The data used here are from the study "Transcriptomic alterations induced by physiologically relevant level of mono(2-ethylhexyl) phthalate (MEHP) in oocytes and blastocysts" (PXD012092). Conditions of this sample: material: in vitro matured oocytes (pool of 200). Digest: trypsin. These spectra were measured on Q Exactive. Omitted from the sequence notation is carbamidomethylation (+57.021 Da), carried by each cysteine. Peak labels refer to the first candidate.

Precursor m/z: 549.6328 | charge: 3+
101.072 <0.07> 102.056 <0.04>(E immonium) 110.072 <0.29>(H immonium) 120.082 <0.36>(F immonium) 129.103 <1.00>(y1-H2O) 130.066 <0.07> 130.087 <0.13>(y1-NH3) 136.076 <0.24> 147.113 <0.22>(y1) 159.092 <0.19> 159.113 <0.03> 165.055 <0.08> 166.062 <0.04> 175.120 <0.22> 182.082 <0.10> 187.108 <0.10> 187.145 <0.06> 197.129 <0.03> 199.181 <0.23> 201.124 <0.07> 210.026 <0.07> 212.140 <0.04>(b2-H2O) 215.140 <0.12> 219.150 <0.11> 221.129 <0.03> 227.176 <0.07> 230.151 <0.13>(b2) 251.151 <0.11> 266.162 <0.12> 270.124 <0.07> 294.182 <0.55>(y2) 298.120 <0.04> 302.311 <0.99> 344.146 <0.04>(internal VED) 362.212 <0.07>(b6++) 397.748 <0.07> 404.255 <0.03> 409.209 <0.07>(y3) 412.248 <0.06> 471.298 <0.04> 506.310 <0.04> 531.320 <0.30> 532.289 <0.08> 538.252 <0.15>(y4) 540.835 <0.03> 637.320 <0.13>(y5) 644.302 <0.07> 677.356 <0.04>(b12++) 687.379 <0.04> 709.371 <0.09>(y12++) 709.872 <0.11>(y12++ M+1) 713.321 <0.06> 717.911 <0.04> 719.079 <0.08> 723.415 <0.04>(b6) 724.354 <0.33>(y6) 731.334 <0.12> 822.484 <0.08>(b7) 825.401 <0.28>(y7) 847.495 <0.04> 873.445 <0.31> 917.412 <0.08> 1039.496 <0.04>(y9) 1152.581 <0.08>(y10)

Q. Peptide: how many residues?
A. A total of 14 residues.

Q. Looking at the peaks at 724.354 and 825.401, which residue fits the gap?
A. The residue matching the gap of 101.047 is threonine (T), residue mass 101.048.

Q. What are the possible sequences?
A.
1) TKHKLDVTSVEDFK, probability 0.99